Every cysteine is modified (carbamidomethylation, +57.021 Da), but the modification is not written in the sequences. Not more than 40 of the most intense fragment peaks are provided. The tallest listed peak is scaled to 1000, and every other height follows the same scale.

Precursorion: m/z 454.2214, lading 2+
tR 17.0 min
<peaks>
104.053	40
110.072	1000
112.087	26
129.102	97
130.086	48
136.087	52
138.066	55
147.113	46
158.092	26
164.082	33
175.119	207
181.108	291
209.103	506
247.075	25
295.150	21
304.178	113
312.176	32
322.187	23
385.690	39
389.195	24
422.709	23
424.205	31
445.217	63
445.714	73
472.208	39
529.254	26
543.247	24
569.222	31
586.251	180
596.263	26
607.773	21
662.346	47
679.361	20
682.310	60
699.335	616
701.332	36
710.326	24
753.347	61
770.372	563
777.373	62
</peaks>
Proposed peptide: HALNCHR
ID confidence: 99%
Modified residues: only the fixed ones
Theoretical neutral mass: 906.4243 Da
Explained intensity: 83%
Bond coverage: 6 of 6
Neutral mass: 906.428 Da
Ion assignments:
| m/z | ion |
|---|---|
| 110.072 | H immonium |
| 112.087 | R-NH3 immonium |
| 158.092 | y1-NH3 |
| 175.119 | y1 |
| 181.108 | a2 |
| 209.103 | b2 |
| 295.150 | y2-NH3 |
| 304.178 | b3-H2O |
| 312.176 | y2 |
| 322.187 | b3 |
| 385.690 | y6++ |
| 445.217 | precursor-H2O++ |
| 472.208 | y3 |
| 569.222 | y4-NH3 |
| 586.251 | y4 |
| 596.263 | b5 |
| 682.310 | y5-NH3 |
| 699.335 | y5 |
| 753.347 | y6-NH3 |
| 770.372 | y6 |

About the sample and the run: The origin of the sample is Homo sapiens. Conditions of this sample: material: cell line; strain: SNU119. The digestion used trypsin. Tandem mass spectra were obtained by HCD.